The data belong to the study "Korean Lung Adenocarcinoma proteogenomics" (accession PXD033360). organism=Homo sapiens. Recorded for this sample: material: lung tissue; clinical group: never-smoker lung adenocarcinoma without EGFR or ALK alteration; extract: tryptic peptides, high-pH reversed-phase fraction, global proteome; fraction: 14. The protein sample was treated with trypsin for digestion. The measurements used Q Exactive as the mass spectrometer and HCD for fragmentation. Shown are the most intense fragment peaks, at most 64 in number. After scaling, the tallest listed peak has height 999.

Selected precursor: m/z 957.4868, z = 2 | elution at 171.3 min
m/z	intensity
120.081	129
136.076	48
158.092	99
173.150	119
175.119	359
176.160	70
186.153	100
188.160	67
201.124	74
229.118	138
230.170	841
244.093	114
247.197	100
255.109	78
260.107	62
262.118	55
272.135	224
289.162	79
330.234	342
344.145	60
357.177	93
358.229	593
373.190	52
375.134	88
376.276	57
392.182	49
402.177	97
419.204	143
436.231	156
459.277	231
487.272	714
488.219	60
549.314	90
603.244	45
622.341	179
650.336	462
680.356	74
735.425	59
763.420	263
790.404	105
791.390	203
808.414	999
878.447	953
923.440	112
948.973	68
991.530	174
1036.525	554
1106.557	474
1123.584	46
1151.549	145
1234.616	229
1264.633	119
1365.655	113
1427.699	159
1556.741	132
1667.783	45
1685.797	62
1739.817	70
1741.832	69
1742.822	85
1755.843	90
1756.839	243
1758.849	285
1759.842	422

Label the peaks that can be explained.
175.119 is y1+ +R, 289.162 is y2+ +N, 436.231 is y3+ +F, 549.314 is y4+ +I, 680.356 is y5+ +M, 808.414 is y6+ +Q, 923.440 is y7+ +D, 1036.525 is y8+ +I, 1151.549 is y9+ +D, 1264.633 is y10+ +L, 1427.699 is y11+ +Y, 1556.741 is y12+ +E, 358.229 is b1+ +(tmt)-Q, 487.272 is b2+ +E, 650.336 is b3+ +Y, 763.420 is b4+ +L, 878.447 is b5+ +D, 991.530 is b6+ +I, 1106.557 is b7+ +D, 1234.616 is b8+ +Q, 1365.655 is b9+ +M, 158.092 is y1-NH3+, 272.135 is y2-NH3+, 419.204 is y3-NH3+, 791.390 is y6-NH3+, 330.234 is a1+, 459.277 is a2+, 622.341 is a3+, 735.425 is a4+, 948.973 is prec-NH3++, 201.124 is internal LD-CO, 229.118 is internal LD, 244.093 is internal DQ, 260.107 is internal QM, 262.118 is internal FN, 344.145 is internal DID, 357.177 is internal IDQ, 373.190 is internal QMI, 375.134 is internal DQM, 392.182 is internal YLD, 488.219 is internal IDQM, 120.081 is imm. F, 136.076 is imm. Y, 230.170 is whole tag

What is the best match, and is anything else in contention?
(tmt)-QEYLDIDQMIFNR
Match probability: 99%

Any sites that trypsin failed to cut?
None.